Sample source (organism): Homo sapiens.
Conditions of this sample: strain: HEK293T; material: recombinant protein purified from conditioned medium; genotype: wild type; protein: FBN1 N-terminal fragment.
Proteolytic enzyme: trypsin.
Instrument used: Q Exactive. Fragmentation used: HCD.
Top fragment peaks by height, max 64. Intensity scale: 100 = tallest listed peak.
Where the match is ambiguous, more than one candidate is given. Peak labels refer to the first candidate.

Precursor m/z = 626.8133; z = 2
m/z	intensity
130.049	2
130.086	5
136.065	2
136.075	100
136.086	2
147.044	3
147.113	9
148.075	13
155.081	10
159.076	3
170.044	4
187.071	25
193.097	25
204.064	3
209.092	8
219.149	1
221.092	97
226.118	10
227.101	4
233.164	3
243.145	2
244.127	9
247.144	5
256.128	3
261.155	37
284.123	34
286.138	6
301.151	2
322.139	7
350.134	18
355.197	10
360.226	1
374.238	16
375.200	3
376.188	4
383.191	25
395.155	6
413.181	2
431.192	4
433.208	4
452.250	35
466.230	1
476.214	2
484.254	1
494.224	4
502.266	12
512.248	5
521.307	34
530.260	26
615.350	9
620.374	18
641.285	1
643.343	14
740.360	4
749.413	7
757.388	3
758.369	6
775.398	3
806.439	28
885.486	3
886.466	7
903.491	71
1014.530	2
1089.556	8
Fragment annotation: 130.086 -> y1-NH3 | 136.075 -> Y immonium | 147.113 -> y1 | 155.081 -> internal PG | 159.076 -> internal GE-CO | 187.071 -> internal GE | 193.097 -> a2 | 209.092 -> internal EP-H2O | 219.149 -> internal VF-CO | 221.092 -> b2 | 227.101 -> internal EP | 243.145 -> y2-H2O | 244.127 -> y2-NH3 | 247.144 -> internal VF | 261.155 -> y2 | 284.123 -> internal GEP | 286.138 -> internal GEV | 322.139 -> a3 | 350.134 -> b3 | 360.226 -> internal VFI | 374.238 -> y3 | 375.200 -> internal FIN | 376.188 -> internal EVF | 383.191 -> internal PGEV | 433.208 -> internal GEVF | 452.250 -> y8++ | 521.307 -> y4 | 530.260 -> internal PGEVF | 620.374 -> y5 | 643.343 -> internal PGEVFI | 749.413 -> y6 | 806.439 -> y7 | 885.486 -> y8-H2O | 886.466 -> y8-NH3 | 903.491 -> y8 | 1014.530 -> y9-H2O | 1089.556 -> y10
Proposed peptide: YGEPGEVFINK (very high)
Modifications: none
Formula: C58H85N13O18
Monoisotopic mass: 1251.6136 Da
Stretches of unproven order: none